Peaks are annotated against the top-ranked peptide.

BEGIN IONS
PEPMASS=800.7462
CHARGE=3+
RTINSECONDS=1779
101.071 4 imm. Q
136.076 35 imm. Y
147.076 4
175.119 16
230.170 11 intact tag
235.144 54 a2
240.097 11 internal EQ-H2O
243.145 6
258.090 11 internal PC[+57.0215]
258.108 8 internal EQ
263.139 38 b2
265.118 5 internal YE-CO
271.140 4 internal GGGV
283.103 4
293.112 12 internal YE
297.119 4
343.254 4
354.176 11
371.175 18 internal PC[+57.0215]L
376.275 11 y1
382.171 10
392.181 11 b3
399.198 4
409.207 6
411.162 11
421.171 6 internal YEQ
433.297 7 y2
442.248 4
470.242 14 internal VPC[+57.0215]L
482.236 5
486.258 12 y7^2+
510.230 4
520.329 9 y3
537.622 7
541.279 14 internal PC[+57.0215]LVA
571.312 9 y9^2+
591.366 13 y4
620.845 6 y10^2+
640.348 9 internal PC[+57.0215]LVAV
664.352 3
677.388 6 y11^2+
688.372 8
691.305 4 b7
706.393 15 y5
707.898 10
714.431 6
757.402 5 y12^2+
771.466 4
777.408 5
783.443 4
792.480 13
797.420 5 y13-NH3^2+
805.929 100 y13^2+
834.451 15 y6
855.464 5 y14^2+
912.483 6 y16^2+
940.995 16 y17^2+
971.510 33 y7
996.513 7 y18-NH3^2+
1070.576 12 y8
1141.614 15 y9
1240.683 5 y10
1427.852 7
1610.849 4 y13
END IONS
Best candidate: VYEQGGGVPC[+57.0215]LVAVHQDASGK[+229.1629], 0.99
Mods: carbamidomethylation on C10 and a TMT 6/10/11-plex tag on K21
Molecular formula: C101[13C]4H167N28[15N]O33S
Calculated mass: 2399.2106 Da
Precursor mass error: +2.6 ppm
Share of listed intensity explained: 78%
Protein match: Ketol-acid reductoisomerase (NADP(+)) (ilvC, A0A6P1ZGI2)
Observed mass: 2399.217 Da

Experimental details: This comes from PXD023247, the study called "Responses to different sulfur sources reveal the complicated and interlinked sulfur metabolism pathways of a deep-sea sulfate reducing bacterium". The sample material stems from Oceanidesulfovibrio marinus. Experimental condition: run type: fraction series; strain: CS1; material: cells. The digesting enzyme was trypsin. Peptides were fragmented with HCD and the spectra were recorded on Q Exactive Plus.